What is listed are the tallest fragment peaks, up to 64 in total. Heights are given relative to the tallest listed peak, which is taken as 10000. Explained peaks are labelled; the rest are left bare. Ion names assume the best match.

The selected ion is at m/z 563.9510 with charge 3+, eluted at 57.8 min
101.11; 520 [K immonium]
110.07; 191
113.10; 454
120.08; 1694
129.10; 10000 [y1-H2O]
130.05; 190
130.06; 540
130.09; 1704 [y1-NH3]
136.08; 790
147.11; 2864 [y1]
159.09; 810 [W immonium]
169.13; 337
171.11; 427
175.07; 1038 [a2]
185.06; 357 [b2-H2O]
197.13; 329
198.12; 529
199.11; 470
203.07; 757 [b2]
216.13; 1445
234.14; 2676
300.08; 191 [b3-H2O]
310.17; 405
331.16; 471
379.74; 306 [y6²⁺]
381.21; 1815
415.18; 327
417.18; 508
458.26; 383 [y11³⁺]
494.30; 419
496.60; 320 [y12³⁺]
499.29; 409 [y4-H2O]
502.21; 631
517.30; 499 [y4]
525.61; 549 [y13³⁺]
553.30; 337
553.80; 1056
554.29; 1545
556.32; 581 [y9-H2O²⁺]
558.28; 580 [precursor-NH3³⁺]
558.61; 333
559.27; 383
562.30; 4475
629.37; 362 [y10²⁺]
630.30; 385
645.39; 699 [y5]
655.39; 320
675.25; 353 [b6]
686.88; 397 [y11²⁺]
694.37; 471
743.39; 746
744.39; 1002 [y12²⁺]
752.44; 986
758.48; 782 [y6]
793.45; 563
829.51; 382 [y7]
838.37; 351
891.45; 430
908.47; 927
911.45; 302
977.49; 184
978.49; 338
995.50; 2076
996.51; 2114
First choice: DSDDKNWALKEQLK
Confidence: 99%
Modifications: none | Elemental formula: C73H116N20O26 | Theoretical neutral mass: 1688.8370 Da | Precursor mass error: -3.4 ppm | Explained intensity: 44% | Protein: Peregrin (Brpf1, B2RRD7) | Protein positions: 575-588 | Residues whose order the peaks leave open: K5-N6, E11-L13

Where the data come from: The sample derives from Mus musculus. Protein digestion was performed with trypsin. Fragment spectra were generated by HCD and measured on Orbitrap Fusion Lumos.